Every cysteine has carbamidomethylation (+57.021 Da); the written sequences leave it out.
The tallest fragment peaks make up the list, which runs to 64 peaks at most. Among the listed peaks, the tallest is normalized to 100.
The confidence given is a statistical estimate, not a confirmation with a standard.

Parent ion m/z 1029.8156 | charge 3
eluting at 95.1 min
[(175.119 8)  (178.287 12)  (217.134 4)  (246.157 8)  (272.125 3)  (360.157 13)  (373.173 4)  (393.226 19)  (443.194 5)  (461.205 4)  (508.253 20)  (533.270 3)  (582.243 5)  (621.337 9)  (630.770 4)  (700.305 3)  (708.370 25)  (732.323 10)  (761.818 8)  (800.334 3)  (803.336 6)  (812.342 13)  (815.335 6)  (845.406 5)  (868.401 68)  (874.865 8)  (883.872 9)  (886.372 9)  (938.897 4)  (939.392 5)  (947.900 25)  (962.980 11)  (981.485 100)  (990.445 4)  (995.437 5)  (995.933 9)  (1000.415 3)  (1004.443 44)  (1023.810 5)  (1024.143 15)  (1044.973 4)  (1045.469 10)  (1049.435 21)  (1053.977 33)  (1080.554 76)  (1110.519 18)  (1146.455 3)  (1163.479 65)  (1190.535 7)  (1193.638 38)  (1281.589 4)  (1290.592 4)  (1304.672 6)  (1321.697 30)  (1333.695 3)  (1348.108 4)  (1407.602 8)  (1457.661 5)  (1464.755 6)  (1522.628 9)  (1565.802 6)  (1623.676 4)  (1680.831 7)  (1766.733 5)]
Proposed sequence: YAEAQHDAYNPFDTE(+14.02)QLVICSLDFAR
Match probability: 90%
Chemical formula: C137H199N35O45S
Monoisotopic mass: 3086.4080 Da
Precursor mass error: +5.5 ppm
Intensity explained: 95%
Bonds covered: 20 of 25
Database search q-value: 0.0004
Protein match: RNA polymerase-associated protein RapA (rapA, P60241)
Position in protein: 235-260
Explained peaks: 175.119 is y1+; 246.157 is y2+; 272.125 is int E(+14.02)Q; 360.157 is int PFD; 373.173 is int TE(+14.02)Q; 393.226 is y3+; 461.205 is int PFDT; 508.253 is y4+; 582.243 is b10++; 621.337 is y5+; 630.770 is b11++; 700.305 is b6+; 708.370 is y6+; 732.323 is int PFDTE(+14.02)Q; 761.818 is b13++; 803.336 is b14-H2O++; 812.342 is b14++; 815.335 is b7+; 868.401 is y7+; 874.865 is b15-H2O++; 883.872 is b15++; 886.372 is b8+; 938.897 is b16-H2O++; 939.392 is b16-NH3++; 947.900 is b16++; 962.980 is y16++; 981.485 is y8+; 995.437 is b17-H2O++; 995.933 is b17-NH3++; 1004.443 is b17++; 1023.810 is precursor-H2O+++; 1024.143 is precursor-NH3+++; 1044.973 is b18-H2O++; 1045.469 is b18-NH3++; 1049.435 is b9+; 1053.977 is b18++; 1080.554 is y9+; 1110.519 is b19++; 1146.455 is b10-NH3+; 1163.479 is b10+; 1190.535 is b20++; 1193.638 is y10+; 1281.589 is b22-H2O++; 1290.592 is b22++; 1304.672 is y11-NH3+; 1321.697 is y11+; 1348.108 is b23++; 1407.602 is b12+; 1464.755 is y12+; 1522.628 is b13+; 1565.802 is y13+; 1623.676 is b14+; 1680.831 is y14+; 1766.733 is b15+

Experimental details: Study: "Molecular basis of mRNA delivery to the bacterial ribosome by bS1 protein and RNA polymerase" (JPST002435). This sample is of Escherichia coli origin. The sample: fraction: peptide SEC fraction 7. Digested with trypsin. Spectra were acquired by HCD fragmentation; the instrument was Orbitrap Fusion Lumos.